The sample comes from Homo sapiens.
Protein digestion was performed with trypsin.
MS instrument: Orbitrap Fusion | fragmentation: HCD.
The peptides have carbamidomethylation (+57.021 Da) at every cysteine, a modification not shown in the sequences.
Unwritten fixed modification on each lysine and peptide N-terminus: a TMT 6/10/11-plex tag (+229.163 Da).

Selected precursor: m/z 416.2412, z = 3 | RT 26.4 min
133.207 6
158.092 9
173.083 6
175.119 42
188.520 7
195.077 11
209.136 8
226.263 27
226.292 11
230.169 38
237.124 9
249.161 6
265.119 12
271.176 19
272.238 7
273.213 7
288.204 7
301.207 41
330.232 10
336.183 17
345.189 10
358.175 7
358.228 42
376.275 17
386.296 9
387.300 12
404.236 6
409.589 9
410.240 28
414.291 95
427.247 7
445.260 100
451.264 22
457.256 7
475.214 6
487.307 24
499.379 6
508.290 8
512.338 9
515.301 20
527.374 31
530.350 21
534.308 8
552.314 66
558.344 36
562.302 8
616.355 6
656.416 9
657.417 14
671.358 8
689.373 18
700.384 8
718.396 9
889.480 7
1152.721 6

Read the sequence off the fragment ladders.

The 3+ precursor ion, m/z 416.2412, has neutral mass 1245.702 Da.

Here is the y series, read from the C-terminus and starting from water plus a proton (19.018):
y1 175.119: +156.101 = R
y2 288.204: +113.085 = L/I
y3 451.264: +163.060 = Y
y4 552.314: +101.050 = T
y5 689.373: +137.059 = H
y7 889.480: +200.107 = maybe L/I + S, or T + V; order not shown
Subtracting the last y ion from MH+: 357.23 = Q with the terminal +229.16

b ladder as read from the N-terminus, with a proton (1.007) as the base:
b1 358.228: +357.221 = Q with the terminal +229.16
b2 445.260: +87.032 = S
b3 558.344: +113.084 = L/I

Answer: the peptide is QSLHTYLR, with calculated mass 1245.703 Da. These steps cannot tell L from I.

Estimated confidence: 0.99
Explained peaks:
175.119 → y1 +R
288.204 → y2 +L
451.264 → y3 +Y
552.314 → y4 +T
689.373 → y5 +H
345.189 → y5^2
889.480 → y7 +SL
358.228 → b1 +Q
445.260 → b2 +S
558.344 → b3 +L
158.092 → y1-NH3
271.176 → y2-NH3
534.308 → y4-H2O
671.358 → y5-H2O
336.183 → y5-H2O^2
427.247 → b2-H2O
330.232 → a1
530.350 → a3
410.240 → precursor-H2O^3
237.124 → internal TY-CO
265.119 → internal TY
230.169 → whole tag